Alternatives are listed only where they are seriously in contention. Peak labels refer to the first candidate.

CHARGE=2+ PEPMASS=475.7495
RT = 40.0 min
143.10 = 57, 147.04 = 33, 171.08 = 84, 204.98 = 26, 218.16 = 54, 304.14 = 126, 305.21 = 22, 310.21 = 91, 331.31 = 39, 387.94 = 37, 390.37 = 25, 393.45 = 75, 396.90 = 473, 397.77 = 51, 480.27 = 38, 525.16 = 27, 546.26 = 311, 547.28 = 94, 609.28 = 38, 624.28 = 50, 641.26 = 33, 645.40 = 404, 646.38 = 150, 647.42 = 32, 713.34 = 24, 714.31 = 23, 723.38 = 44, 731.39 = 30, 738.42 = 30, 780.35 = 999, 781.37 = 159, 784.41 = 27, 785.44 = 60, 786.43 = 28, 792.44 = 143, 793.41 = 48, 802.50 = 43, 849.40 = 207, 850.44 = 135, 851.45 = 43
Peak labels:
147.04: y1
310.21: y2
480.27: y4
609.28: y5
723.38: y6
780.35: y7
171.08: b2
641.26: b7
525.16: b6-NH3
624.28: b7-NH3
143.10: a2
781.37: y7 13C
Assignment: AVGNEAVYK
Confidence: secure
Modified residues: none
Chemical formula: C42H67N11O14
Intensity explained: 37%
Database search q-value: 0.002
Protein match: Uncharacterized protein (Bd2229, Q6MKZ7)
Taxon: Bdellovibrio bacteriovorus
Measured neutral mass: 949.484 Da

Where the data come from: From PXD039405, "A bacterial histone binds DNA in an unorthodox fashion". Sample details: organism: Bdellovibrio bacteriovorus; material: cells; extract: sucrose gradient top fraction (soluble cytosolic proteins); method: LTQ Orbitrap Velos, CID, 120 min stepped gradient. Proteins were digested with trypsin. Fragmentation technique: CID. Expect fragment mass errors of up to 0.5 m/z.